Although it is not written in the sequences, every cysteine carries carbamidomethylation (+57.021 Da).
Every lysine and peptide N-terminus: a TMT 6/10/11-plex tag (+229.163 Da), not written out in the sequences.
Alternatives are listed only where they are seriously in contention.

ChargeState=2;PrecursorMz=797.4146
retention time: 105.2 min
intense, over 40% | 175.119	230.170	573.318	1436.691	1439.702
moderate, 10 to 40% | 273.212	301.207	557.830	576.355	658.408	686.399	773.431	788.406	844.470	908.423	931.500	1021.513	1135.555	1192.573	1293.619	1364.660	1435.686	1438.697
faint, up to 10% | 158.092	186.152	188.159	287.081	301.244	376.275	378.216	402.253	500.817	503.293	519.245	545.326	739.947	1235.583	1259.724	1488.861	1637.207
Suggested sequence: ATGNLSASCGSALR
Posterior probability: 0.99
Modified residues: only the fixed ones; Precursor error: +0.2 ppm; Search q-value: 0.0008; Taxon: Homo sapiens; Neutral mass: 1592.815 Da
Annotation: y1-NH3 = 158.09, y1 = 175.12, tag ion = 230.17, a1 = 273.21, b1 = 301.21, b2 = 402.25, y5 = 503.29, a4 = 545.33, b4 = 573.32, a5 = 658.41, b5 = 686.40, b6 = 773.43, parent-H2O^2 = 788.41, b7 = 844.47, y9 = 908.42, b8 = 931.50, y10 = 1021.51, y11 = 1135.56, y12 = 1192.57, b11 = 1235.58, y13 = 1293.62

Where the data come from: Sample source (organism): Homo sapiens. Experimental condition: material: lung tissue; clinical group: never-smoker lung adenocarcinoma without EGFR or ALK alteration; extract: tryptic peptides, high-pH reversed-phase fraction, global proteome; fraction: 12. Proteolysis: trypsin. Mass spectrometer: Q Exactive. Fragmentation method: HCD.